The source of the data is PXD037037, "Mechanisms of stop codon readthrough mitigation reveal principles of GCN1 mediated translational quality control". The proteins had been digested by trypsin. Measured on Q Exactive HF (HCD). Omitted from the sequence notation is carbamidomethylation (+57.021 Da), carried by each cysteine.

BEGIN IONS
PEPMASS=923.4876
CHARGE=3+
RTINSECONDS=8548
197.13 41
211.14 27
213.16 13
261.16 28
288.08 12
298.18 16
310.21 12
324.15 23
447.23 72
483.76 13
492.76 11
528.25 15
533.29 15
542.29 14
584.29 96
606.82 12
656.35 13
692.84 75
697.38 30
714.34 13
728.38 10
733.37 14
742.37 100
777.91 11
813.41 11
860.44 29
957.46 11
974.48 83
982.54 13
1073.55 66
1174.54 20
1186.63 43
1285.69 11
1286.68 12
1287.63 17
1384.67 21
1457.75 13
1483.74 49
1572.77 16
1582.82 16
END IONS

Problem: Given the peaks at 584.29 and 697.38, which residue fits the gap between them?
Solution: Taking the difference yields 113.09, in agreement with leucine or isoleucine (L/I), residue mass 113.08.

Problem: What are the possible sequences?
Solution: VPLSSITHFTIDGDVLVNYIHWGGK
Assignment confidence: near certain, 99%

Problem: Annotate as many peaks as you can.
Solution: 261.16 = y(3), 447.23 = y(4), 584.29 = y(5), 697.38 = y(6), 860.44 = y(7), 974.48 = y(8), 1073.55 = y(9), 1186.63 = y(10), 1457.75 = y(13), 1572.77 = y(14), 197.13 = b(2), 310.21 = b(3), 982.54 = b(9), 542.29 = b(10)++, 656.35 = b(12)++, 1483.74 = b(14), 742.37 = b(14)++, 1582.82 = b(15), 957.46 = y(8)-NH3, 533.29 = b(10)-H2O++, 733.37 = b(14)-H2O++, 211.14 = PL internal, 213.16 = VL internal, 288.08 = DGD internal, 298.18 = PLS internal, 324.15 = HW internal, 528.25 = NYIH internal